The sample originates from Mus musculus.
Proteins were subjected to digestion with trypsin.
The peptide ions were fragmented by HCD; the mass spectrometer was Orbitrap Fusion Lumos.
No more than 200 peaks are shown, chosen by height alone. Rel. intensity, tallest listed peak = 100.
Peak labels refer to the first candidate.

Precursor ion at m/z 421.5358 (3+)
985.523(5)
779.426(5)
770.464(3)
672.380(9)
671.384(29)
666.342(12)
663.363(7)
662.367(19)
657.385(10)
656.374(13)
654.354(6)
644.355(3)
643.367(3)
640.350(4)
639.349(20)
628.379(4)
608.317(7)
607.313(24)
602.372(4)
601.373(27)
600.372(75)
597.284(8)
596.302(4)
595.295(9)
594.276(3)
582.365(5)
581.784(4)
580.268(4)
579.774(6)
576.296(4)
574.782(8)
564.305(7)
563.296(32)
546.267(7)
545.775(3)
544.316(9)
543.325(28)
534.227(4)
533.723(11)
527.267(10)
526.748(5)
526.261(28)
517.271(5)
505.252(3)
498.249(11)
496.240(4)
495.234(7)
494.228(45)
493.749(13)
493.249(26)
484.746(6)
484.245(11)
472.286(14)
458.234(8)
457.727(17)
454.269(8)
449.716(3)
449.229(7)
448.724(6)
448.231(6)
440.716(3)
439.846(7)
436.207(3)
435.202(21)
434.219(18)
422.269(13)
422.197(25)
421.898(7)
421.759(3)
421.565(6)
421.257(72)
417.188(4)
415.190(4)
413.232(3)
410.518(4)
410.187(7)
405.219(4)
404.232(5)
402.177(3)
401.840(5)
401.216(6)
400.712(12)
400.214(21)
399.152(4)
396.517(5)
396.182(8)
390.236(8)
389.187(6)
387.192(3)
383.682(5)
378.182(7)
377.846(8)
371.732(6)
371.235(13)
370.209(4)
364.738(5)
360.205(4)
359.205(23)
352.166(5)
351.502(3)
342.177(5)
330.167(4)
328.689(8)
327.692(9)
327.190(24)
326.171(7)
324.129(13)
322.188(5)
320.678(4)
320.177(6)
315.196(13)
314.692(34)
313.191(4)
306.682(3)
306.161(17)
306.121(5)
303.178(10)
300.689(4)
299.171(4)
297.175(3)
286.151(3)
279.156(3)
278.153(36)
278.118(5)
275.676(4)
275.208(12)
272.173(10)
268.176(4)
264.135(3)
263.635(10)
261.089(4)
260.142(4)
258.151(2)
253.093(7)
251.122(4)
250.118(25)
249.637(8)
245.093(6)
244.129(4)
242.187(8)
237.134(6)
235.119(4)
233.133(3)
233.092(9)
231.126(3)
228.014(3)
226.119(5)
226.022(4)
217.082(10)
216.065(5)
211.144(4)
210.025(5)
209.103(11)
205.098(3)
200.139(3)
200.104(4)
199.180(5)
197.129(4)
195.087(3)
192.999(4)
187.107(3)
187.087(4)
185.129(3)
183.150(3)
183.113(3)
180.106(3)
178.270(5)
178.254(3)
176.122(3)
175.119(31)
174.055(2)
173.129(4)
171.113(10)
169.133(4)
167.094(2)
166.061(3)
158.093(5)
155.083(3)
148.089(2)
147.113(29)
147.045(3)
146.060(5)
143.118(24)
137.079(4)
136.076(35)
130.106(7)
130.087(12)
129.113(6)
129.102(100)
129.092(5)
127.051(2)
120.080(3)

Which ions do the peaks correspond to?
immonium R: 129.113
immonium Y: 136.076
immonium Y+i: 137.079
y1-17: 158.093
y1: 175.119
y1+i: 176.122
y3-18(2+): 209.103
a2: 250.118
a2+i: 251.122
b2-17: 261.089
b2: 278.118
y2: 306.161
int. ADH: 324.129
int. KEM: 389.187
y6(2+): 400.214
y6(2+)+i: 400.712
y6(2+)+2i: 401.216
y3-18: 417.188
y3: 435.202
y3+i: 436.207
y7-18(2+): 448.724
y7-18(2+)+i: 449.229
y7(2+): 457.727
y8-18(2+): 484.245
y8-18(2+)+i: 484.746
y8(2+): 493.249
y8(2+)+i: 493.749
y4-17: 546.267
y4: 563.296
y9(2+): 574.782
y5-18: 644.355
y5: 662.367

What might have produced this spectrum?
1. NYADHVKEMR [0.99]

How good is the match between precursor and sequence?
Calculated m/z 421.5364 implies an error of -1.4 ppm.

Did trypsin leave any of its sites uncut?
The number of missed sites is 1: after K7.